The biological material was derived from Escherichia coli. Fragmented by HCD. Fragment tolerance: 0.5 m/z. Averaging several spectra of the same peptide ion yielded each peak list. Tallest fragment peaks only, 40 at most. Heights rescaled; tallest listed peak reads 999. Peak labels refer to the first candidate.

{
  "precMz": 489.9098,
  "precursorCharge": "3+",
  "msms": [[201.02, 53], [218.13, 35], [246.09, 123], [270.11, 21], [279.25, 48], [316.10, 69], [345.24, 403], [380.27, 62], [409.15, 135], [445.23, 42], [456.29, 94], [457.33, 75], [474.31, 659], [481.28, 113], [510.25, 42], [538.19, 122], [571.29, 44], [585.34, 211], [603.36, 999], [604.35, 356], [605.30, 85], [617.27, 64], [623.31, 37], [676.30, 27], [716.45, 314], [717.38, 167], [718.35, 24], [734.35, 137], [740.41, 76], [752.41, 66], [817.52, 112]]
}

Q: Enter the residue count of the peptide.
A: 12 residues.

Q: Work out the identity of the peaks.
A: 345.24 is y_3 | 474.31 is y_4 | 603.36 is y_5 | 716.45 is y_6 | 817.52 is y_7 | 409.15 is b_3 | 538.19 is b_4 | 752.41 is b_6 | 456.29 is y_4-H2O | 585.34 is y_5-H2O | 734.35 is b_6-H2O | 510.25 is a_4 | 623.31 is a_5 | 604.35 is y_5 isotope | 717.38 is y_6 isotope

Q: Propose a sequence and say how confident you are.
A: YNMELTLEEAVR
Posterior probability: 99%
Could also be: none in contention

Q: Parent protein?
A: Chaperone protein DnaJ (dnaJ, P08622), residues 119 to 130.

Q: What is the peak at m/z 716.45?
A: The m/z 716.45 peak is y_6, meaning the last 6 residues (LEEAVR), charge 1+.

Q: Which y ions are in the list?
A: y3, y4, y5, y6 and y7.